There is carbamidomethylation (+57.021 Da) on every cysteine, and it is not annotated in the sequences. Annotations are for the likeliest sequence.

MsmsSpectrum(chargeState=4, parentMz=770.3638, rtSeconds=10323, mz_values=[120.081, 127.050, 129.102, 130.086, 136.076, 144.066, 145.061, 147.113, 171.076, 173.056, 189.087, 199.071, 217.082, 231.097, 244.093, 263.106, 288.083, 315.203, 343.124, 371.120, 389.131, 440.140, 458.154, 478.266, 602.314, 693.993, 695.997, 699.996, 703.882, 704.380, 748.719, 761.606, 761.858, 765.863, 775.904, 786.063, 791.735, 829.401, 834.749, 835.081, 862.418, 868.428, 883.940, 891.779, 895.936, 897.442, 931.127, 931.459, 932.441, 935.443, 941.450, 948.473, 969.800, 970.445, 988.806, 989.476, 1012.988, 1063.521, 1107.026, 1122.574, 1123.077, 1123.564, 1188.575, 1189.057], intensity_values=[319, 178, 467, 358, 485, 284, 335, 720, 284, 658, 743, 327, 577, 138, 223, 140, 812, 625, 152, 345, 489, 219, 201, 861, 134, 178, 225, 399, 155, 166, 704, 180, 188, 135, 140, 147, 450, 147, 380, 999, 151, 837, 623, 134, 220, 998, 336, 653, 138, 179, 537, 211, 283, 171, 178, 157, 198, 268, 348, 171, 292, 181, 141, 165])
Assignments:
  147.113 y1 +K
  315.203 y3 +PA
  478.266 y4 +Y
  1122.574 y18^2+
  748.719 y18^3+
  791.735 y19^3+ +E
  834.749 y20^3+ +E
  868.428 y21^3+ +T
  897.442 y22^3+ +S
  931.127 y23^3+ +T
  173.056 b2 +N[+0.9840]G
  288.083 b3 +D
  389.131 b4 +T
  129.102 y1-H2O
  130.086 y1-NH3
  371.120 b4-H2O
  458.154 b5-H2O
  145.061 a2
  765.863 precursor-H2O^4+
  171.076 TS-H2O internal
  189.087 TS internal
  199.071 DT-H2O internal
  217.082 DT internal
  231.097 TE internal
  136.076 imm Y
  835.081 y20^3+ 13C
  931.459 y23^3+ 13C
  1123.077 y18^2+ 13C
Proposed sequence: N[+0.9840]GDTSTEEPMLNVQRIRMEPWDYPAK - strong
Modified residues: deamidation on N1; Chemical formula: C132H204N36O45S2; Calculated mass: 3077.4223 Da; Protein's organism: Homo sapiens; Order not shown by the fragments: N1-G2, P9-D22, P24-A25

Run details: Organism of origin: Homo sapiens. Recorded for this sample: material: colorectal tissue, microdissected cells (FFPE); clinical group: adenoma. The sample was digested using trypsin. Acquired with HCD fragmentation.